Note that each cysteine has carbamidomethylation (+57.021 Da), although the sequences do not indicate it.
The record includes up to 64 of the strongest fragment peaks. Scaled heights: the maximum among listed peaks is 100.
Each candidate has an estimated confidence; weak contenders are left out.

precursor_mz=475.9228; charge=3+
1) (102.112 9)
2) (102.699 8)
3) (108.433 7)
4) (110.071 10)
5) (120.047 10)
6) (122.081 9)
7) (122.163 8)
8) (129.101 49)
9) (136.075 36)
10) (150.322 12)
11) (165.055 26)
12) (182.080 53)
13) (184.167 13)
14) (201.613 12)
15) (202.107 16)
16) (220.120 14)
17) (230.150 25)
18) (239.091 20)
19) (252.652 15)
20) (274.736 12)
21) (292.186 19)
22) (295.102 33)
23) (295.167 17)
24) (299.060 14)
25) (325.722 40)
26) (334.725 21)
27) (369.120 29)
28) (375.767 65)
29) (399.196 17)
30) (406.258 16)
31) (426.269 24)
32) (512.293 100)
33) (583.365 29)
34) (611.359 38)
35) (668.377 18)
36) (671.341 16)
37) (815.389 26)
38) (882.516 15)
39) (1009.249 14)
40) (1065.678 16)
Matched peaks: imm. Y 136.075; y1 182.080; y2 295.167; y7-H2O(2+) 399.196; b6 512.293; a7 583.365; b7 611.359; b8 668.377; y5 671.341; y7 815.389
Likeliest peptide: LRGGAGVGSM(ox)TKIY (90%)
Share of listed intensity explained: 38%
Protein: Small ribosomal subunit protein eS19 (RPS19, P39019)
Location: 66-79
Neutral mass: 1424.747 Da
Order taken from the database: L1-G6, M10-K12

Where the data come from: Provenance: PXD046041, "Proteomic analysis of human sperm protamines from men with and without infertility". The sample derives from Homo sapiens. Enzymatic digestion was performed using chymotrypsin. Instrument: Orbitrap Fusion Lumos.